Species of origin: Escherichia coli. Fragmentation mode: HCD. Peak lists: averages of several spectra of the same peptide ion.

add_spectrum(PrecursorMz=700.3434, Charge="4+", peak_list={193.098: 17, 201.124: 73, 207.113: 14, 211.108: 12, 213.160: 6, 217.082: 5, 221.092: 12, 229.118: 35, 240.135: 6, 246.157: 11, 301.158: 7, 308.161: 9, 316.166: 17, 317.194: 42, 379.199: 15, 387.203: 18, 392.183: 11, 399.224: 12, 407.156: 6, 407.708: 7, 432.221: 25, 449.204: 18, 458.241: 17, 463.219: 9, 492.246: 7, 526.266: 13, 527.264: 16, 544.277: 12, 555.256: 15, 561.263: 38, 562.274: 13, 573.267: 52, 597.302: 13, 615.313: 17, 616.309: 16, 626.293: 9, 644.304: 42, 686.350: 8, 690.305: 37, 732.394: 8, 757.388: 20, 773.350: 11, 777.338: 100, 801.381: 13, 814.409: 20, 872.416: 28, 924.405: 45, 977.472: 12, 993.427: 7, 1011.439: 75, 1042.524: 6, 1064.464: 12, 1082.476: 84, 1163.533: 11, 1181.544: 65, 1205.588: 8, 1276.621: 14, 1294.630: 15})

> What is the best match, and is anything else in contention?
EVPAFAADAIGYLDAIVASFSEEDAAR [almost certain]

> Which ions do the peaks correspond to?
y7 at 777.338 | y10 at 1082.476 | y9 at 1011.439 | a2 at 201.124 | y11 at 1181.544 | internal-PAFAAD at 573.267 | y8 at 924.405 | y3 at 317.194 | y5 at 561.263 | y6 at 690.305 | b2 at 229.118 | b9 at 872.416 | y4 at 432.221 | internal-PAFA at 387.203 | internal-GYLD at 449.204 | b6 at 615.313 | internal-PAFAA at 458.241 | internal-GY-28 at 193.098 | internal-PAF at 316.166 | y12 at 1294.630 | b4-18 at 379.199 | y12-18 at 1276.621 | b5-18 at 526.266 | y5 isotope at 562.274 | b8 at 801.381 | b6-18 at 597.302 | b2-18 at 211.108 | internal-DAIV at 399.224 | internal-GY at 221.092 | y10-18 at 1064.464 | b5 at 544.277 | internal-YLD at 392.183 | y11-18 at 1163.533 | y2 at 246.157 | b3-18 at 308.161 | internal-YLDA at 463.219 | b12 at 1205.588 | b7 at 686.350 | y9-18 at 993.427 | b11 at 1042.524 | internal-IV at 213.160 | internal-SE at 217.082

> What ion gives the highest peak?
m/z 777.338 is due to y7, that is, the last 7 residues (SEEDAAR), charge 1+.

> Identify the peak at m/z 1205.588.
The peak at m/z 1205.588 is the ion b12, which here means the first 12 residues (EVPAFAADAIGY), charge 1+.

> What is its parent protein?
Adenylosuccinate lyase (purB, P0AB89), residues 55 to 81.